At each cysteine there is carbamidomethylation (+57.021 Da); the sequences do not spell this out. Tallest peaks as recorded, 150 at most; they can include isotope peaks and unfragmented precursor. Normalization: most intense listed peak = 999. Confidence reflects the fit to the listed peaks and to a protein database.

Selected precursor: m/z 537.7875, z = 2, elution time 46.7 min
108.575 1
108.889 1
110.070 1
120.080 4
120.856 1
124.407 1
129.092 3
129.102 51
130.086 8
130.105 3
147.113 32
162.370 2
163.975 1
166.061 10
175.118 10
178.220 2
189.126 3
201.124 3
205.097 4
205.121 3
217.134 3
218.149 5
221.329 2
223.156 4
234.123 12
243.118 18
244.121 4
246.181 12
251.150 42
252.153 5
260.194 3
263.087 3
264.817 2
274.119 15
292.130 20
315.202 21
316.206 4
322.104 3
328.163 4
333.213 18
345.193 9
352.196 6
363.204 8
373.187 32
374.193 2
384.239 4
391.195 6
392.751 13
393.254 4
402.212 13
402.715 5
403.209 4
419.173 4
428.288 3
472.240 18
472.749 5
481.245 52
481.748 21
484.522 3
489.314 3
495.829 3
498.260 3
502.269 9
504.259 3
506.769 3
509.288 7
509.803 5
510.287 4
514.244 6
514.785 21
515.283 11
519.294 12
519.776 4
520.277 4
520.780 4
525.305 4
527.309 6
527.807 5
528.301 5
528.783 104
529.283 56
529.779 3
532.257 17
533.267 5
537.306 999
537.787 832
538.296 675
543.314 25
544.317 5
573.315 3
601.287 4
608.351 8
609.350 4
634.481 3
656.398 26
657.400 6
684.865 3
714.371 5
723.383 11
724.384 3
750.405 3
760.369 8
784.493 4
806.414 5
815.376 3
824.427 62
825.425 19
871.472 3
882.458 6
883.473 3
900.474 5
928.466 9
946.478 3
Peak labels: 175.118 [y1]; 608.351 [y5]; 723.383 [y6]; 824.427 [y7]; 481.245 [y8^2]; 251.150 [b2]; 352.196 [b3]; 806.414 [y7-H2O]; 472.240 [y8-H2O^2]; 882.458 [b8-H2O]; 223.156 [a2]; 528.783 [parent-H2O^2]; 537.787 [parent^2]; 345.193 [internal-FSK-H2O]; 363.204 [internal-FSK]; 110.070 [imm. H]; 120.080 [imm. F]; 252.153 [b2 iso1]; 481.748 [y8^2 iso1]; 529.283 [parent-H2O^2 iso1]; 609.350 [y5 iso1]; 724.384 [y6 iso1]; 825.425 [y7 iso1]
Proposed peptides: {"IHTDAFSKR": "almost certain, 98%"}
Molecular formula: C47H75N15O14
Calculated mass: 1073.5618 Da
Precursor error: -1.3 ppm
Matched intensity: 36%
Cleavages seen: 5 of 8

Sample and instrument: Sample details: run type: standard. MS2 fragmentation method: HCD. No biological sample was used; the peptides were synthesised.